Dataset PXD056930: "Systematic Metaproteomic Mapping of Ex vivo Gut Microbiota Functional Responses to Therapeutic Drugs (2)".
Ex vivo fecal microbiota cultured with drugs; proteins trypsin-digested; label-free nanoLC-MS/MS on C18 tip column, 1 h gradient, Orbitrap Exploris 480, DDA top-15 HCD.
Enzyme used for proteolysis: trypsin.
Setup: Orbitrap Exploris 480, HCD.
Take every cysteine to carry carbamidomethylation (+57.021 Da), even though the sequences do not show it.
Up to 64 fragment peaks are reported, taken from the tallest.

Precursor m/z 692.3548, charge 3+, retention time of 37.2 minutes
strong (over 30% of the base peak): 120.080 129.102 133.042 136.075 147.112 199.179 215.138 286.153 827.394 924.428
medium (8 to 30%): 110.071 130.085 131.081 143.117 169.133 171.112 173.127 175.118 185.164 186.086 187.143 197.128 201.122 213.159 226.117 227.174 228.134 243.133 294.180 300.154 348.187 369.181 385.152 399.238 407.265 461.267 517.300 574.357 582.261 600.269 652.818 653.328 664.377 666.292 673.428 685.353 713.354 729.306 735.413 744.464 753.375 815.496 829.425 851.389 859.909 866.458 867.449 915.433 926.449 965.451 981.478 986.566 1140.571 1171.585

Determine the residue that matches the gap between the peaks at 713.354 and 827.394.
The two peaks differ by 114.040; this matches asparagine (N), residue mass 114.043.

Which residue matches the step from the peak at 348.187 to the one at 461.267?
Subtraction gives 113.080, which matches the residue mass of leucine or isoleucine (L/I) (113.084).

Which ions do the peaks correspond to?
m/z 147.112: y1 +K
m/z 348.187: y3 +NS
m/z 461.267: y4 +L
m/z 574.357: y5 +L
m/z 673.428: y6 +V
m/z 744.464: y7 +A
m/z 815.496: y8 +A
m/z 986.566: y10 +GN
m/z 369.181: b3 +RPD
m/z 600.269: b6 +GSS
m/z 713.354: b7 +I
m/z 827.394: b8 +N
m/z 666.292: b13(2+)
m/z 129.102: y1-H2O
m/z 130.085: y1-NH3
m/z 582.261: b6-H2O
m/z 120.080: imm(F)

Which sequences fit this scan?
1. RPDGSSINFDGNAAVLLNSK: 99%

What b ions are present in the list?
b3, b6, b7, b8 and b13.